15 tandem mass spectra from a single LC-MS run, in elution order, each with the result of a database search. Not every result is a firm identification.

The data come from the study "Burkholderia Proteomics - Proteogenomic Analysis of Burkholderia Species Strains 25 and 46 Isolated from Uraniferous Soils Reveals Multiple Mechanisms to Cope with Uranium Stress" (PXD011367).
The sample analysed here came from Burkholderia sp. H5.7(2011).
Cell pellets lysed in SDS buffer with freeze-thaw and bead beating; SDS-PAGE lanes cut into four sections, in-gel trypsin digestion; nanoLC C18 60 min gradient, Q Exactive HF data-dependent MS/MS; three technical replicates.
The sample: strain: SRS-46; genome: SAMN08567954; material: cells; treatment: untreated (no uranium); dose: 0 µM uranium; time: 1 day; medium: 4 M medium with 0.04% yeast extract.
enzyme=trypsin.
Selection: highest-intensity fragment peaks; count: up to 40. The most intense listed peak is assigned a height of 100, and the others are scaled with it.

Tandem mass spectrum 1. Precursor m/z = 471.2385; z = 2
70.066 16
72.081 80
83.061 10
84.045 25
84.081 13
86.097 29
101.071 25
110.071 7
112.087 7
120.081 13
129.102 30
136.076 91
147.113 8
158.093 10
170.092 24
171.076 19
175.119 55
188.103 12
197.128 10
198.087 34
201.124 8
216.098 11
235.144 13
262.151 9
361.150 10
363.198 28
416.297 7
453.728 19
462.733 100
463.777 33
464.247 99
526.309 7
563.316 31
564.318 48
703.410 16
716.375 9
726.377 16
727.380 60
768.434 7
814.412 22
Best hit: no peptide assigned

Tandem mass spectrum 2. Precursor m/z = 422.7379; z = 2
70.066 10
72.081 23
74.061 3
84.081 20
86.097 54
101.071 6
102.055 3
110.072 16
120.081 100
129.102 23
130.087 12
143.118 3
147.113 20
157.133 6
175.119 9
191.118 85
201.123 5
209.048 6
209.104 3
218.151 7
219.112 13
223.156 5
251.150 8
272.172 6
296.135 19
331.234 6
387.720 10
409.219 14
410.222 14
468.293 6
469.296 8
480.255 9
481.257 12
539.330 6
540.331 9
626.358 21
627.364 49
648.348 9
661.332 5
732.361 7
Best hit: AFSAHLAK
Estimated confidence: 95%
Modified residues: none | Error: +1.1 ppm | Order taken from the database: A1-F2
Assignments: [(147.113, "y1"), (218.151, "y2"), (331.234, "y3"), (468.293, "y4"), (539.330, "y5"), (626.358, "y6"), (219.112, "b2"), (129.102, "y1-H2O"), (130.087, "y1-NH3"), (201.123, "y2-NH3"), (191.118, "a2"), (209.104, "int. AH"), (223.156, "int. HL-CO"), (251.150, "int. HL"), (296.135, "int. SAH"), (409.219, "int. SAHL"), (84.081, "immonium K-NH3"), (86.097, "immonium L/I"), (110.072, "immonium H"), (120.081, "immonium F")]

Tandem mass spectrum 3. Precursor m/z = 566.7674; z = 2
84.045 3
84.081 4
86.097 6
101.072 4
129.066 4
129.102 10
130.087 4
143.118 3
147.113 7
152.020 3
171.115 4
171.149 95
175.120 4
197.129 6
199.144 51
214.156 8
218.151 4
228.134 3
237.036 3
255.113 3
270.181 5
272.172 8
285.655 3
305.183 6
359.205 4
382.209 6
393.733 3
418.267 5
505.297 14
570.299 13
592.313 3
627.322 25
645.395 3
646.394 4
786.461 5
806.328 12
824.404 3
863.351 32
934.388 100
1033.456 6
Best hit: no peptide assigned

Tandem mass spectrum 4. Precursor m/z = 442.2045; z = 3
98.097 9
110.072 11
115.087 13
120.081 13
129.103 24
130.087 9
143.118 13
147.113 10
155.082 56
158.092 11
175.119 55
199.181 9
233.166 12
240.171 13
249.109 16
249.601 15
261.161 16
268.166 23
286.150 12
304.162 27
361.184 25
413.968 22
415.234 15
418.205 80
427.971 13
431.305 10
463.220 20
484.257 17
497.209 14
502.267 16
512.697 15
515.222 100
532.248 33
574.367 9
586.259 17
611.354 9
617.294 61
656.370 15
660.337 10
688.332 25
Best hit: unknown

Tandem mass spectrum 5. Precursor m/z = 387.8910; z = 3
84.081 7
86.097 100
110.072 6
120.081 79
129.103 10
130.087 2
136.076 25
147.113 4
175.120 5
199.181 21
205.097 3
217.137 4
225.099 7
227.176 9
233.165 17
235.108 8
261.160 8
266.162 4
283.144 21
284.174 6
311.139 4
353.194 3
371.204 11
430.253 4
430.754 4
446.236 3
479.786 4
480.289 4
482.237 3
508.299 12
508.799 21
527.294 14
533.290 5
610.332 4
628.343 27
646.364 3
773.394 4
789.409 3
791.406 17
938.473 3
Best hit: no peptide assigned
A peptide near this m/z would explain some peaks: ILFYTGVSHK (3+, m/z 388.89): y1 147.113, b2 227.176, y2 284.174, y3 371.204, y5 527.294, y6 628.343, y7 791.406, y8 938.473

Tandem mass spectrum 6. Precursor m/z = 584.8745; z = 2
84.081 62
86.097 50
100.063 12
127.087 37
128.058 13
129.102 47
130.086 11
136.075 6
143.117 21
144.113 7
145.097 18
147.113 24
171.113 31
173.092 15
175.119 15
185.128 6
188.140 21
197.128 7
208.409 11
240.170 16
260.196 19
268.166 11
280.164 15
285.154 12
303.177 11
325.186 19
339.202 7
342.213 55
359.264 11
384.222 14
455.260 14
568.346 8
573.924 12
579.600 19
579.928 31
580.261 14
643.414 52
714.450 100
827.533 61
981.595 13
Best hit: no reliable match

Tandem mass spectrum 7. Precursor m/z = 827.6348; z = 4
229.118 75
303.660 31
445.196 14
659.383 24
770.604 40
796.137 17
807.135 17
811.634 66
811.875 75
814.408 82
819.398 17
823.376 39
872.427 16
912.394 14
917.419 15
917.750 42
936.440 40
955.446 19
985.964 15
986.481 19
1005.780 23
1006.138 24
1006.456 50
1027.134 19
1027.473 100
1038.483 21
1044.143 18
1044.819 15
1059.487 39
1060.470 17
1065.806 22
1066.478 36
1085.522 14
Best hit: no confident match

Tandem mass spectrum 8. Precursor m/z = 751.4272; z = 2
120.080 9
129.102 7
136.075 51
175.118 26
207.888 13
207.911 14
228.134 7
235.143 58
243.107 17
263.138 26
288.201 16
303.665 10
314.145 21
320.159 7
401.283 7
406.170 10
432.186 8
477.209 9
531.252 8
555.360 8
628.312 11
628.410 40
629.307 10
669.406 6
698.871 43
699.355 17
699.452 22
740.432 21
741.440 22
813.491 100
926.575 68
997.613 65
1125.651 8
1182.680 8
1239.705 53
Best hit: unidentified

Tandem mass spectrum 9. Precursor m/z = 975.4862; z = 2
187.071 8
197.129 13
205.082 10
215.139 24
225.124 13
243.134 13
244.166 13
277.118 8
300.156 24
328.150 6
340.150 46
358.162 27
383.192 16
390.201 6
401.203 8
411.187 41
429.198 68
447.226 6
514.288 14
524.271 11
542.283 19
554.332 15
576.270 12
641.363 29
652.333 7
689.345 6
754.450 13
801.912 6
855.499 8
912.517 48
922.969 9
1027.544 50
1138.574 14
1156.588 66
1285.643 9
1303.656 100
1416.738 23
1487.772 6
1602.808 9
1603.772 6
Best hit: unassigned

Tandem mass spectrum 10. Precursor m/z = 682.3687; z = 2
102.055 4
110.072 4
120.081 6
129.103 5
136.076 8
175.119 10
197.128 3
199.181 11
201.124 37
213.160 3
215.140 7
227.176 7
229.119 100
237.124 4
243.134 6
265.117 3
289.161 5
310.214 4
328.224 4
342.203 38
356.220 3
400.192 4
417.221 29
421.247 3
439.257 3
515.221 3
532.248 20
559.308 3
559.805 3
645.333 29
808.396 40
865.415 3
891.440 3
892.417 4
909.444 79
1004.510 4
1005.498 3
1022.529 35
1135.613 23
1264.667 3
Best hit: unknown

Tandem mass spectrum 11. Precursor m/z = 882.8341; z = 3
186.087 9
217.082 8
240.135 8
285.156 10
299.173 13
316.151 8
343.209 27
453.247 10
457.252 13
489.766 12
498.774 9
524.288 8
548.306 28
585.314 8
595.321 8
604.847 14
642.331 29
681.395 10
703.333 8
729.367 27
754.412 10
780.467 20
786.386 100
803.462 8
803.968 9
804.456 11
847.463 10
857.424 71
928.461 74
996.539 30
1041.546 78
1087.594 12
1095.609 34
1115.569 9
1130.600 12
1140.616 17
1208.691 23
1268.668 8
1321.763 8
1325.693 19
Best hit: unidentified

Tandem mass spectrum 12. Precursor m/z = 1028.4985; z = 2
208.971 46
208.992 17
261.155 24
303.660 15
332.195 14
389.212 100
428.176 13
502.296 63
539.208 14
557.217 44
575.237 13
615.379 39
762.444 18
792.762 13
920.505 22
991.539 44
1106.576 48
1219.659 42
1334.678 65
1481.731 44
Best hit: no peptide assigned

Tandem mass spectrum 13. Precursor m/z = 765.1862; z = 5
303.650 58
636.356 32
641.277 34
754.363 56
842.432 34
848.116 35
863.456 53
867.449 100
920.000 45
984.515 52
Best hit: LDDPEALLVEGETGTDAEQLPRPPVVTVMGHVDHGK
Estimated confidence: 60%
Assignments: [(863.456, "y16^2+"), (920.000, "y17^2+"), (641.277, "b6"), (754.363, "b7"), (867.449, "b8")]

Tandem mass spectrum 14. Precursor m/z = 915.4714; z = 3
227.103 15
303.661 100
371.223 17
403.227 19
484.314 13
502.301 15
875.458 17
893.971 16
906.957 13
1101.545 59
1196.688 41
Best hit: TLGVILPC(cam)ALNFGTDAPELMEVQAGK
Estimated confidence: 60%
Assignments: [(403.227, "y4"), (502.301, "y5"), (875.458, "y8"), (1101.545, "y10"), (371.223, "b4"), (484.314, "b5"), (227.103, "int. PE")]

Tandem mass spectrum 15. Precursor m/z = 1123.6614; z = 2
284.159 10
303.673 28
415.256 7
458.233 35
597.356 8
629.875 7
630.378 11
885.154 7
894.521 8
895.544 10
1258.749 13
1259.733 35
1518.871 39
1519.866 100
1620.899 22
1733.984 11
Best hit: ILPVFASWLARHKPALDRR
Estimated confidence: 35%
Assignments: [(630.378, "y5"), (1518.871, "y12"), (1519.866, "b13")]